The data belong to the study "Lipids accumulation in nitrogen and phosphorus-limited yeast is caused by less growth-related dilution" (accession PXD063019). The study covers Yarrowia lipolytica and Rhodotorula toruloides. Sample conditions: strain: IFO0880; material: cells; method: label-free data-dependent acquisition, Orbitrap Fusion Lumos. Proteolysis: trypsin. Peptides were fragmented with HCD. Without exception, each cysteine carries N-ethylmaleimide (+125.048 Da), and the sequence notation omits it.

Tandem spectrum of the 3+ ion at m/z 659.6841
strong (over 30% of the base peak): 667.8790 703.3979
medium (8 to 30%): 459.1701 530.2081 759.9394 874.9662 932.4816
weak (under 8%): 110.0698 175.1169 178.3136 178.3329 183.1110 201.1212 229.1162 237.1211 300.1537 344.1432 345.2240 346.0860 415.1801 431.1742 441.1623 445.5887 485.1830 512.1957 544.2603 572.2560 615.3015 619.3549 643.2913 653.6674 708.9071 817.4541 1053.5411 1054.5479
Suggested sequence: IDDDLAPPATQLRPEAVR
Probability: 99%
Could also be: none
Theoretical neutral mass: 1976.0327 Da | Error: -1.1 ppm | Matched intensity: 89% | Precursor neutral mass: 1976.030 Da
Peak assignments:
- y1, 175.1169
- a2, 201.1212
- b2, 229.1162
- DLA internal, 300.1537
- b3, 344.1432
- y3, 345.2240
- DDD internal, 346.0860
- DDLA internal, 415.1801
- a4, 431.1742
- b4-H2O, 441.1623
- b4, 459.1701
- a5, 544.2603
- b5, 572.2560
- a6, 615.3015
- y11^2, 619.3549
- b6, 643.2913
- y12^2, 667.8790
- y13^2, 703.3979
- y14^2, 759.9394
- y15^2, 817.4541
- y16^2, 874.9662
- y17^2, 932.4816